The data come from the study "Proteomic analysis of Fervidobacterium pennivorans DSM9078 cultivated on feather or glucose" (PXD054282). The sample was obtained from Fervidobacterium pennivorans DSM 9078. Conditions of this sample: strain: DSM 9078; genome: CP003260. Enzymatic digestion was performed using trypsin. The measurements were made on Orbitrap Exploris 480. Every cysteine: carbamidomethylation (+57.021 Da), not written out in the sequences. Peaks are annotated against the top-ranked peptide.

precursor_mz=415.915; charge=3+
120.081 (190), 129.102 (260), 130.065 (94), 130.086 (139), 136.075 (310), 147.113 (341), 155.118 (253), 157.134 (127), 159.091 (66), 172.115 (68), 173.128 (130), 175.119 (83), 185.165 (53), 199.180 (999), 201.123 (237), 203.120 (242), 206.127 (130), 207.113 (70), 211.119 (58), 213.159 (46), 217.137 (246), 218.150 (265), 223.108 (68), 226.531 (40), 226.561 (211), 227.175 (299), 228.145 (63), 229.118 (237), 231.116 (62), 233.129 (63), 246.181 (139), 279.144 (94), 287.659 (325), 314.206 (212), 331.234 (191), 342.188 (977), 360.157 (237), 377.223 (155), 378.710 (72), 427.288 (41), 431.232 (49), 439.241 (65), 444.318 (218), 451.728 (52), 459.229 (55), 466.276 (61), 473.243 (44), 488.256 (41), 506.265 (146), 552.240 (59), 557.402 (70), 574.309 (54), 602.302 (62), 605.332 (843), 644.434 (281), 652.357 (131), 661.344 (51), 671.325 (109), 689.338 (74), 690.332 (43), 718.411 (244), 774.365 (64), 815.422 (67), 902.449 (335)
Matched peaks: 147.11 = y1; 218.15 = y2; 331.23 = y3; 444.32 = y4; 557.40 = y5; 644.43 = y6; 228.15 = b2; 342.19 = b3; 439.24 = b4; 602.30 = b5; 689.34 = b6; 129.10 = y1-H2O; 130.09 = y1-NH3; 201.12 = y2-NH3; 314.21 = y3-NH3; 427.29 = y4-NH3; 211.12 = b2-NH3; 671.33 = b6-H2O; 574.31 = a5; 661.34 = a6; 136.08 = imm(Y)
Peptide call: ARNPYSILLAK
Probability: 99%
Could also be: none found
Molecular formula: C57H96N16O15
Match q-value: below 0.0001
Protein match: Alcohol dehydrogenase, class IV (Ferpe_1767, H9UE77)